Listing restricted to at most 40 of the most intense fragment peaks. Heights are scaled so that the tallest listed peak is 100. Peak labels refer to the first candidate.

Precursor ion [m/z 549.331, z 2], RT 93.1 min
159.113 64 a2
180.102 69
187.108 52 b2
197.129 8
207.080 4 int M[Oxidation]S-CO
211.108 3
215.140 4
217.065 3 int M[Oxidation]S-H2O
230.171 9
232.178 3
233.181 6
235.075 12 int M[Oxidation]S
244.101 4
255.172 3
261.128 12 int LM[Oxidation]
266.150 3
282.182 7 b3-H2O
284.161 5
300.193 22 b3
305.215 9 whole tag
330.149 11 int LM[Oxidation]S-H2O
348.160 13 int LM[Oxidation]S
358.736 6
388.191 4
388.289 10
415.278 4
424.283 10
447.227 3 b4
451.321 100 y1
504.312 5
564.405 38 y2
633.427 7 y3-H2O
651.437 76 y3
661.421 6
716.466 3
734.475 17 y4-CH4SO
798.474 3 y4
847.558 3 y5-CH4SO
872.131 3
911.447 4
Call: SVLM[Oxidation]SLK[TMTpro], 0.99
PTMs: oxidation on M4 and a TMTpro tag on K7; Chemical formula: C42[13C]7H89N9[15N]2O14S; Intensity explained: 73%; Bond coverage: 5 of 6; Source protein: Clathrin light chain B (Cltb, Q6IRU5); Location: 217-223; Precursor neutral mass: 1096.647 Da; Order taken from the database: S1-V2

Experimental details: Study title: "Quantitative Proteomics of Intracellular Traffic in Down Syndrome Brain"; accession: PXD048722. Source organism: Mus musculus. Sample details: strain: Ts65Dn x B6C3F1 offspring; material: cerebral cortex synaptic fraction; extract: Triton-insoluble synaptic fraction. Digestion: trypsin. Data acquired on Orbitrap Fusion.